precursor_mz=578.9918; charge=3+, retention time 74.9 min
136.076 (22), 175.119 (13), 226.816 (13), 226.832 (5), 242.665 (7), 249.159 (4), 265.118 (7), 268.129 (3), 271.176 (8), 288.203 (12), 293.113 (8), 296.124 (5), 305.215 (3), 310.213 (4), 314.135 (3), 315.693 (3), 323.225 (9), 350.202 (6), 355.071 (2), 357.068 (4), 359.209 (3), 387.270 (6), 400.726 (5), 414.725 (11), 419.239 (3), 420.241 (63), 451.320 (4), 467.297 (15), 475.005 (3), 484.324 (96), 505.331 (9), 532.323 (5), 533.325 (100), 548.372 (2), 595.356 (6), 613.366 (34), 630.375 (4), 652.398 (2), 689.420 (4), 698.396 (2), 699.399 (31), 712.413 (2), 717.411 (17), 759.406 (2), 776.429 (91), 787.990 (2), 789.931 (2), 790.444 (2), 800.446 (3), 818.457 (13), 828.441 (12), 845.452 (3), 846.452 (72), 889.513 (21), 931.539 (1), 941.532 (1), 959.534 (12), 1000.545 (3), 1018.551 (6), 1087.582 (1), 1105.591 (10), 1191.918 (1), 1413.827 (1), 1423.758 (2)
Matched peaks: 136.076 = immonium Y, 175.119 = y1, 242.665 = y4 2+, 265.118 = int(YE-CO), 271.176 = y2-NH3, 288.203 = y2, 293.113 = int(YE), 296.124 = int(PSE-H2O), 305.215 = tag ion, 310.213 = int(PVI), 314.135 = int(PSE), 387.270 = y3, 420.241 = b1, 467.297 = y4-NH3, 484.324 = y4, 505.331 = a2, 533.325 = b2, 595.356 = y5-H2O, 613.366 = y5, 630.375 = b3, 699.399 = b4-H2O, 717.411 = b4, 759.406 = y6-NH3, 776.429 = y6, 818.457 = a5, 828.441 = b5-H2O, 846.452 = b5, 889.513 = y7, 931.539 = a6, 941.532 = b6-H2O, 959.534 = b6, 1000.545 = y8-H2O, 1018.551 = y8, 1087.582 = y9-H2O, 1105.591 = y9
Matches:
1) (tmtpro)-DLPSEIYEPVIR [0.99]
Bonds covered: 11 of 11; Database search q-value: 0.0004; From protein: NolG efflux transporter (B9G79_10045, A0A1Z3N8S7); Protein positions: 118-129

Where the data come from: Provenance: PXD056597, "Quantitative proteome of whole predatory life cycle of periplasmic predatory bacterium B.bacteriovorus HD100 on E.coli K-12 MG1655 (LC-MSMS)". The biological source of the sample is Bdellovibrio bacteriovorus HD100. Sample conditions: strain: HD100 and K-12 MG1655; material: cell pellet; genotype: wild type; medium: Ca/HEPES buffer. Protein digestion was performed with trypsin. For these measurements the instrument was Orbitrap Fusion Lumos.